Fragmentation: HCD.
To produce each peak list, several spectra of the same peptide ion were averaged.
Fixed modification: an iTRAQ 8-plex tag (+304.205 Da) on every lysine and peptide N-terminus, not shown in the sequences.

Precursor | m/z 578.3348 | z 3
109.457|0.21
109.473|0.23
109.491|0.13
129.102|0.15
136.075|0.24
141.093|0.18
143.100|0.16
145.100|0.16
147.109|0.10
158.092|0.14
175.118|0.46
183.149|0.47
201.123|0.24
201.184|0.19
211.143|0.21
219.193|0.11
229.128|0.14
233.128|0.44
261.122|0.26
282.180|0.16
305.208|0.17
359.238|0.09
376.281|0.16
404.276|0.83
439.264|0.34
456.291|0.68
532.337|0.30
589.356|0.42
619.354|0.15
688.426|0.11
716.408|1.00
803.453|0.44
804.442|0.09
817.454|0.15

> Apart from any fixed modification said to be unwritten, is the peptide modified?
None to report.

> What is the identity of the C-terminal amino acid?
R (arginine).

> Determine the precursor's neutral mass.
1731.983 Da = 3 × (m/z − 1.00728).

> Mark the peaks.
136.08 -> imm(Y), 158.09 -> y1-NH3, 175.12 -> y1, 183.15 -> internal PI-CO, 211.14 -> internal PI, 229.13 -> y2-NH3, 233.13 -> internal PY-CO, 261.12 -> internal PY, 282.18 -> internal PIA, 305.21 -> intact tag, 359.24 -> y3, 376.28 -> a1, 404.28 -> b1, 439.26 -> y4-NH3, 456.29 -> y4, 532.34 -> b2, 589.36 -> b3, 619.35 -> y5, 688.43 -> b4, 716.41 -> y6, 803.45 -> b5, 817.45 -> y7

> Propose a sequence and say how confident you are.
VQGVDITPYPIAR
Confidence: confident, 99%

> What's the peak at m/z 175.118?
m/z 175.118 represents y1, namely the last residue (R), charge 1+.

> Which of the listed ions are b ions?
b1, b2, b3, b4 and b5.